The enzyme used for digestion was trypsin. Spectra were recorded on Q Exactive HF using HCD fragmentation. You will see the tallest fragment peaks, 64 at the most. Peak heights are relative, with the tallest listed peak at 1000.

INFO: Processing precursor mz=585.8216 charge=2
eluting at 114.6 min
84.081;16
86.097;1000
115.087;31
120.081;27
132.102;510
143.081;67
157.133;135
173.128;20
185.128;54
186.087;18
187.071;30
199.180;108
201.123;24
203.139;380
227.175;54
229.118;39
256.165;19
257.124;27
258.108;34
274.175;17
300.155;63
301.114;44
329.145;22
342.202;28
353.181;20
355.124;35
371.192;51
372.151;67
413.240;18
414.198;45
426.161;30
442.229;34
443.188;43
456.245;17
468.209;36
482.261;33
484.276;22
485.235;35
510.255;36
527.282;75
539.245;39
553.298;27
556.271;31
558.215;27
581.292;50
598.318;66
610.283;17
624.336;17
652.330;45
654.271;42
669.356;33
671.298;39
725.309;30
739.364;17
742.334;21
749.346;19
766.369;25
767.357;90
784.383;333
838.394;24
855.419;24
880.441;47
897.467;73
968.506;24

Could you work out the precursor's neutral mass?
Neutral mass = 2 × (m/z − 1.00728) = 1169.629 Da.

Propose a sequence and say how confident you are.
#1 LLDNAAADLAAI: high, 99%

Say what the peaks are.
imm(L/I) = 86.097, int. AA-CO = 115.087, y1 = 132.102, int. AA = 143.081, y2-H2O = 185.128, int. NA = 186.087, int. AD = 187.071, a2 = 199.180, int. LD-CO = 201.123, y2 = 203.139, b2 = 227.175, int. LD = 229.118, y3-H2O = 256.165, int. NAA = 257.124, int. AAD = 258.108, y3 = 274.175, int. ADL = 300.155, int. DNA = 301.114, int. AAAD = 329.145, b3 = 342.202, int. AADL = 371.192, int. DNAA = 372.151, int. LDNA = 414.198, b4 = 456.245, y5-H2O = 484.276, b5-NH3 = 510.255, b5 = 527.282, b6-NH3 = 581.292, b6 = 598.318, b7-NH3 = 652.330, b7 = 669.356, b8-H2O = 766.369, b8-NH3 = 767.357, b8 = 784.383, b9-NH3 = 880.441, b9 = 897.467, b10 = 968.506

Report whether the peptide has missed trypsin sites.
Count: 0.

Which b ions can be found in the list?
b2, b3, b4, b5, b6, b7, b8, b9 and b10.

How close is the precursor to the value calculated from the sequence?
A theoretical m/z of 585.8219 puts the error at -0.5 ppm.

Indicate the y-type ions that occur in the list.
y1, y2 and y3.